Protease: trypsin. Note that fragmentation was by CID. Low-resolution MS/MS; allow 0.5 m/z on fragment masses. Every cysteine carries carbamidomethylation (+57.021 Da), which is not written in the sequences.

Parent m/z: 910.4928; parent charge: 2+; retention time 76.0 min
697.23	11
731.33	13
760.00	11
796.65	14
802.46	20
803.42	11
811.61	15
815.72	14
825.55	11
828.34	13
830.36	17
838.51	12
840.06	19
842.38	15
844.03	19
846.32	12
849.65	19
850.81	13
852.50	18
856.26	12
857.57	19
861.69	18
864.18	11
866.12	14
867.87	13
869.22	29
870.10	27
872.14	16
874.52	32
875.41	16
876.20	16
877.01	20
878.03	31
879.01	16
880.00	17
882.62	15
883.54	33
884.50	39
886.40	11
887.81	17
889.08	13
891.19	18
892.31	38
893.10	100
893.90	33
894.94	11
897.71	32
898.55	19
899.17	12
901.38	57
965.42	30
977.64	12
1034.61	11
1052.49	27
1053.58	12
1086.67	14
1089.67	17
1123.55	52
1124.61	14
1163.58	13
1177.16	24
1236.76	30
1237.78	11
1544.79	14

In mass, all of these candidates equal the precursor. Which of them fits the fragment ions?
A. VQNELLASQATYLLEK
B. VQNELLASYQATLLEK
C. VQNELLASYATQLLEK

C, i.e. VQNELLASYATQLLEK. Ion types: b and y; matched: 7 for A, 8 for B and 10 for C.

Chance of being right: 99%
Assigned peaks:
m/z 731.33: y6
m/z 802.46: y7
m/z 965.42: y8
m/z 1052.49: y9
m/z 1123.55: y10
m/z 1236.76: y11
m/z 697.23: b6
m/z 1544.79: b14
m/z 901.38: p-H2O++
m/z 803.42: y7 isotope
m/z 1053.58: y9 isotope
m/z 1124.61: y10 isotope
m/z 1237.78: y11 isotope